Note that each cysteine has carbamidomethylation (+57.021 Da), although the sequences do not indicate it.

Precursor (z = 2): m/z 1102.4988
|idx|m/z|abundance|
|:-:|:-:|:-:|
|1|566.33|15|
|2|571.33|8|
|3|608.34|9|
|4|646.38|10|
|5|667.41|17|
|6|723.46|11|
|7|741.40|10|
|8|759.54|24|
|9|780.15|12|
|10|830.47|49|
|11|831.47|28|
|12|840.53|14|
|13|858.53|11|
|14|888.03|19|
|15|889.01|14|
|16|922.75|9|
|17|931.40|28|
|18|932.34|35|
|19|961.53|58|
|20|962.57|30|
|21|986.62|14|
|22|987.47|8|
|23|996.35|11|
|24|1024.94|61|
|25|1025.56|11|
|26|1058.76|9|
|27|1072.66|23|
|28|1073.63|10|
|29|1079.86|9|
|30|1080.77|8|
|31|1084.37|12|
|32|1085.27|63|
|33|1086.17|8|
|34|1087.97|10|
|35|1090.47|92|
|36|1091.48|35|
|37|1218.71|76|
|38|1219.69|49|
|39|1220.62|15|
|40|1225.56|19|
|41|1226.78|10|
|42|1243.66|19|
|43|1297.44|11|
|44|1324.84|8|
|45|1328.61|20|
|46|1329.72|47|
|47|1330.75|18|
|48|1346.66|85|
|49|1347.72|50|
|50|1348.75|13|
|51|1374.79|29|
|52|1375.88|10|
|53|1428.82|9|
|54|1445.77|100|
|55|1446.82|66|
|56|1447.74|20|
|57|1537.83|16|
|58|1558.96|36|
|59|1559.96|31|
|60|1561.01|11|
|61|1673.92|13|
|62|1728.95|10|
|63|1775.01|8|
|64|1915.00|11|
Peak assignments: y_4 566.33 | b_7 646.38 | y_5 667.41 | y_11++ 723.46 | b_8-H2O 741.40 | b_8 759.54 | y_12++ 780.15 | y_6 830.47 | y_6 M+1 831.47 | b_9-H2O 840.53 | b_9 858.53 | y_14++ 888.03 | y_7 961.53 | y_7 M+1 962.57 | b_10 986.62 | b_10 M+1 987.47 | y_16++ 996.35 | y_17++ 1024.94 | y_8 1090.47 | y_8 M+1 1091.48 | y_9 1218.71 | y_9 M+1 1219.69 | b_12 1243.66 | y_10-H2O 1328.61 | y_10 1346.66 | y_10 M+1 1347.72 | b_13 1374.79 | b_13 M+1 1375.88 | y_11-NH3 1428.82 | y_11 1445.77 | y_11 M+1 1446.82 | b_14 1537.83 | y_12 1558.96 | y_12 M+1 1559.96 | y_13 1673.92 | y_14 1775.01 | b_17 1915.00
Proposed peptide: GVGESTDIVQKEMYTFEDR, probability 0.99
Mods: none
Calculated mass: 2203.0103 Da
Intensity explained: 72%
Bonds covered: 14 of 18
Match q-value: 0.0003
Source protein: Histidine--tRNA ligase (hisS, O32039)
Position in protein: 53-71
Precursor neutral mass: 2202.983 Da

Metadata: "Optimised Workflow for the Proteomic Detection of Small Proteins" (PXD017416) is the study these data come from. Material from Bacillus subtilis subsp. subtilis str. 168 was analysed. Recorded for this sample: strain: 168 trp+; material: cells (intracellular proteins); extract: Arg-C digest; method: LTQ Orbitrap Elite, CID. Fragmentation mode: CID. Fragment masses are of low resolution, good to about 0.5 m/z.